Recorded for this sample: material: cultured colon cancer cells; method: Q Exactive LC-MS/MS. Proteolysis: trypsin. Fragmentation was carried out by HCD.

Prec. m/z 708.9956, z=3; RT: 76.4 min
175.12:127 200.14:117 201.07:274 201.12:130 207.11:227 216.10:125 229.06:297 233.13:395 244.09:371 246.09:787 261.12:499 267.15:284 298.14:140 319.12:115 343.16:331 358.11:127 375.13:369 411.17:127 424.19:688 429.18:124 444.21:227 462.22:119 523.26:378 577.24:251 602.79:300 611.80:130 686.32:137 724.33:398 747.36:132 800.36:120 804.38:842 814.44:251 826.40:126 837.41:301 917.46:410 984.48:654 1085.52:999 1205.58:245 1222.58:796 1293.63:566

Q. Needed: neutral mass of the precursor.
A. That works out to 2123.965 Da: (m/z − 1.00728) × 3.

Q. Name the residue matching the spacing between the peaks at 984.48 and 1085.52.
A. gap=101.04; residue=threonine (T); residue mass=101.05

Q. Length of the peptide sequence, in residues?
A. Residue count: 17.

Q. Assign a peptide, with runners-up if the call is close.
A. MNEVMNLAHTFLQNFC[+57.0215]R (confidence 0.99)

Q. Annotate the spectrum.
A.
- y1, 175.12
- int(NE-CO), 216.10
- b2-NH3, 229.06
- int(NE), 244.09
- b2, 246.09
- int(NEV), 343.16
- b3-NH3, 358.11
- b3, 375.13
- y9-H2O++, 602.79
- y9++, 611.80
- y5, 724.33
- y13++, 826.40
- y6, 837.41
- y7, 984.48
- y8, 1085.52
- y9, 1222.58
- y10, 1293.63